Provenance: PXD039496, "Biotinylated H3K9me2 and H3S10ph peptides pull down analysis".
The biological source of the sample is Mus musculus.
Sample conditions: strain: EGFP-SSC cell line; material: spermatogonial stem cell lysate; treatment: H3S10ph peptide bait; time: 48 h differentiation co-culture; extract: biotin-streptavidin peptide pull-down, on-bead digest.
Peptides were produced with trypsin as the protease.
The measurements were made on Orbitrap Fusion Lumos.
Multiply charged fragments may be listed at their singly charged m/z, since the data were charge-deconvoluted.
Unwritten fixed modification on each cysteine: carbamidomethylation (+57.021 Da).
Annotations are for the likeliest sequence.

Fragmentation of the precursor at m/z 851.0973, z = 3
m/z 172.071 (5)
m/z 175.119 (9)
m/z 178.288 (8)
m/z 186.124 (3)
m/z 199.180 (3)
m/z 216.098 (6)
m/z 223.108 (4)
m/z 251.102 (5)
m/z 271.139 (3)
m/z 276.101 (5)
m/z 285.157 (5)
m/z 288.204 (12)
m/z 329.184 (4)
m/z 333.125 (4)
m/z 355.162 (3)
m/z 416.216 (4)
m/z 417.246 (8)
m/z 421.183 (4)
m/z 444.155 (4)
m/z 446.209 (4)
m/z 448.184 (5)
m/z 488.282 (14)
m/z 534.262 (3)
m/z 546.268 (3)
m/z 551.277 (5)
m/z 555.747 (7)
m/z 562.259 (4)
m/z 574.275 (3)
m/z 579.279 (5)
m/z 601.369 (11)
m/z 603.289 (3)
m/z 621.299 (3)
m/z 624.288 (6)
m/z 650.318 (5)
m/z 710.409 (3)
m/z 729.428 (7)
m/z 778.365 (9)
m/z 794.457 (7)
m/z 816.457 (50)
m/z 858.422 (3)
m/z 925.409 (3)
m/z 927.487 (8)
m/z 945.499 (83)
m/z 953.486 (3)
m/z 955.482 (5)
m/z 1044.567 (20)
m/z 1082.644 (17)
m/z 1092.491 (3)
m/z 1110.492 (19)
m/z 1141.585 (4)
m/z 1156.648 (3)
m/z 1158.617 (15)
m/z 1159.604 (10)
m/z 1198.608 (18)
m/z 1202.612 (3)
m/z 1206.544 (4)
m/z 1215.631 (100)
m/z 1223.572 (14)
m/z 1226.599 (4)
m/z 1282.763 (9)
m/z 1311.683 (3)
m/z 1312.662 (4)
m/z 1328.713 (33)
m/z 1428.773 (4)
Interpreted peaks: y1 +R 175.119; y2 +I 288.204; y3 +E 417.246; y4 +A 488.282; y5 +L 601.369; y6 +Q 729.428; y7 +S 816.457; y8 +E 945.499; y9 +V 1044.567; y10 +N 1158.617; y11 +G 1215.631; y12 +I 1328.713; b2 +YS 251.102; b5 +SQL 579.279; b6 +A 650.318; b7 +Q 778.365; b8 +M[+15.9949] 925.409; b10 +QG 1110.492; b11 +L 1223.572; y8-18 927.487; y10-17 1141.585; y11-17 1198.608; y12-17 1311.683; b4-18 448.184; b11-17 1206.544; a2 223.108; int(GN) 172.071; int(SQ) 216.098; int(GNV) 271.139; int(QM[+15.9949]) 276.101; int(IGN) 285.157; int(SQL) 329.184; int(M[+15.9949]QG) 333.125; int(SSQL) 416.216; int(M[+15.9949]QGL) 446.209
Matches:
#1 YSSQLAQM[+15.9949]QGLIGNVESQLAEIR: confident, 99%
Modified residues: oxidation on M8
Chemical formula: C108H179N31O38S
Calculated mass: 2550.2748 Da
Mass error: -1.9 ppm
Matched intensity: 78%
Cleavages seen: 18 of 22
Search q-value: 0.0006
Neutral mass: 2550.270 Da